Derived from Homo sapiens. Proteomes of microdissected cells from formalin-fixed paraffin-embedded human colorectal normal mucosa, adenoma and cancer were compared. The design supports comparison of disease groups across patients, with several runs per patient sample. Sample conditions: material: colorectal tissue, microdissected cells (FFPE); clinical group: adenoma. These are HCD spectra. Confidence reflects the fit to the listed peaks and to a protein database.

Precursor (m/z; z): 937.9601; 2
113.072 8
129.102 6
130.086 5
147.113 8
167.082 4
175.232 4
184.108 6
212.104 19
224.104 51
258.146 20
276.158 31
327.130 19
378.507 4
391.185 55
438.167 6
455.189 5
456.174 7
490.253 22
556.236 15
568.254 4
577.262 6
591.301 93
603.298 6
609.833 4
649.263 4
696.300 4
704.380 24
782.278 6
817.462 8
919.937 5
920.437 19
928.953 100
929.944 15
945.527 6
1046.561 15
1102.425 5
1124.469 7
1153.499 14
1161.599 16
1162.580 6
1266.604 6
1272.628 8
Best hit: [Acetyl]-AQDQTQDTQLITVDEK
Confidence: 99%
Monoisotopic mass: 1873.8905 Da; Error: +8.1 ppm; Cleavages seen: 10 of 15; Protein match: NADH dehydrogenase [ubiquinone] iron-sulfur protein 4, mitochondrial (NDUFS4, O43181); Location: 43-58; Organism: Homo sapiens; Measured neutral mass: 1873.906 Da
Labelled peaks:
113.072 8 = none
129.102 6 = y1-H2O
130.086 5 = y1-NH3
147.113 8 = y1
167.082 4 = none
175.232 4 = none
184.108 6 = none
212.104 19 = none
224.104 51 = b2-H2O
258.146 20 = y2-H2O
276.158 31 = y2
327.130 19 = none
378.507 4 = none
391.185 55 = y3
438.167 6 = none
455.189 5 = none
456.174 7 = none
490.253 22 = y4
556.236 15 = none
568.254 4 = none
577.262 6 = none
591.301 93 = y5
603.298 6 = none
609.833 4 = none
649.263 4 = none
696.300 4 = b6-H2O
704.380 24 = y6
782.278 6 = none
817.462 8 = y7
919.937 5 = none
920.437 19 = none
928.953 100 = precursor-H2O++
929.944 15 = none
945.527 6 = y8
1046.561 15 = y9
1102.425 5 = none
1124.469 7 = none
1153.499 14 = b10-H2O
1161.599 16 = y10
1162.580 6 = none
1266.604 6 = b11-H2O
1272.628 8 = y11-NH3